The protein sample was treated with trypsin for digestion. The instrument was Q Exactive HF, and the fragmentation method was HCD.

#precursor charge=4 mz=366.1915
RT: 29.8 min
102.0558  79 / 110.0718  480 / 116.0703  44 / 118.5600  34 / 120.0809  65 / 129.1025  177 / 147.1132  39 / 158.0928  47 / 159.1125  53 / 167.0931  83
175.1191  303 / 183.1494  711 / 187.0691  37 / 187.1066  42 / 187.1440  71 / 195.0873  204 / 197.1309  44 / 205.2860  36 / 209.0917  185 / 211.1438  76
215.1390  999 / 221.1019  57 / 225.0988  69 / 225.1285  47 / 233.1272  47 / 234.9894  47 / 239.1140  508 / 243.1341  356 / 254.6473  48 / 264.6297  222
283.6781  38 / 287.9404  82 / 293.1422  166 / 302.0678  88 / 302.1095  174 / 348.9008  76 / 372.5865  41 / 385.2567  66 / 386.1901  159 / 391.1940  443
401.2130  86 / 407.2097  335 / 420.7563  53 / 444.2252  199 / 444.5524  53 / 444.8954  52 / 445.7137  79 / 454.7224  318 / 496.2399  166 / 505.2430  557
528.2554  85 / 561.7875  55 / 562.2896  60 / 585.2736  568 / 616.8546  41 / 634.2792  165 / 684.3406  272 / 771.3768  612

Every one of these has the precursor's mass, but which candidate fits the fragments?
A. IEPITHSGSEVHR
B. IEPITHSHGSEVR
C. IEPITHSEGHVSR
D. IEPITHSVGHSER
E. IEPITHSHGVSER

Pick D, IEPITHSVGHSER.

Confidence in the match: 99%
Assigned peaks: 175.12: y1 +R | 391.19: y3 +SE | 528.26: y4 +H | 264.63: y4++ | 585.27: y5 +G | 293.14: y5++ | 684.34: y6 +V | 771.38: y7 +S | 386.19: y7++ | 454.72: y8++ +H | 505.24: y9++ +T | 561.79: y10++ +I | 407.21: y11+++ +P | 243.13: b2 +IE | 158.09: y1-NH3 | 445.71: y8-H2O++ | 496.24: y9-H2O++ | 215.14: a2 | 159.11: internal SV-CO | 167.09: internal GH-CO | 183.15: internal PI-CO | 187.11: internal SV | 195.09: internal GH | 211.14: internal PI | 221.10: internal TH-H2O | 225.10: internal HS | 239.11: internal TH | 102.06: imm E | 110.07: imm H | 562.29: y10++ M+1